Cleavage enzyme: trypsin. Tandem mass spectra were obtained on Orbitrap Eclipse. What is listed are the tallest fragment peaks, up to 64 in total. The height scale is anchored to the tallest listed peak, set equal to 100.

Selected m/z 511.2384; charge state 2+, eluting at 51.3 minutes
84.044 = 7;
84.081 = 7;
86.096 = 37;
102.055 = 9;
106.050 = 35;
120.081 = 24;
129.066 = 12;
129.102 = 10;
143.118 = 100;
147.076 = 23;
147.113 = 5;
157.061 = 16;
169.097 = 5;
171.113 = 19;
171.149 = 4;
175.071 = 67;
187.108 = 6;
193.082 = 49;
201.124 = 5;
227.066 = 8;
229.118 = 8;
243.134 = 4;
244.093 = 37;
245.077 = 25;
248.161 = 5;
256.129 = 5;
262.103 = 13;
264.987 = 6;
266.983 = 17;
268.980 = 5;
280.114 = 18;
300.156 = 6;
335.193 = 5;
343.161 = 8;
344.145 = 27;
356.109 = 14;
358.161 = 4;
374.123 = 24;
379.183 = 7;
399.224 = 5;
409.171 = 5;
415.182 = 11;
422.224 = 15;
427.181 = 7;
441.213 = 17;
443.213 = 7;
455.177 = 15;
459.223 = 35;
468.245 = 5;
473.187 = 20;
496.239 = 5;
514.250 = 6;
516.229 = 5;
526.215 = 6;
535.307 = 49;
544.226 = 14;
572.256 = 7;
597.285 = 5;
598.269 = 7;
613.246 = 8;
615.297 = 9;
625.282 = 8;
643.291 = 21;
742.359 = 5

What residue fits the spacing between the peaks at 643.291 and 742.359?
The step is 99.068; valine (V) has residue mass 99.068 and matches it.

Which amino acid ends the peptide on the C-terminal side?
Residue: serine (S).

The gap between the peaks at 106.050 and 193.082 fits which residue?
They sit 87.032 apart, and that matches serine (S) (residue mass 87.032).

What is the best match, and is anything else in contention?
GLEDEVVSSS
Certainty: secure, 99%

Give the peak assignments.
y1 at 106.050; y2 at 193.082; y3 at 280.114; y4 at 379.183; b2 at 171.113; b3 at 300.156; b4 at 415.182; b5 at 544.226; b6 at 643.291; b7 at 742.359; y2-H2O at 175.071; y3-H2O at 262.103; b5-H2O at 526.215; b6-H2O at 625.282; a2 at 143.118; a5 at 516.229; a6 at 615.297; internal VS-H2O at 169.097; internal VS at 187.108; internal EV-CO at 201.124; internal ED-H2O at 227.066; internal EV at 229.118; internal LE at 243.134; internal ED at 245.077; internal DEV at 344.145; internal LED at 358.161; internal DEVV at 443.213; internal EDEV at 473.187; imm(E-H2O) at 84.044; imm(L/I) at 86.096; imm(E) at 102.055

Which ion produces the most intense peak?
m/z 143.118 = a2; the first 2 residues (GL), charge 1+, minus CO.

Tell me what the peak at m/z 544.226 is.
The peak at m/z 544.226 belongs to b5, i.e. the first 5 residues (GLEDE), charge 1+.

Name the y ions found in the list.
y1, y2, y3 and y4.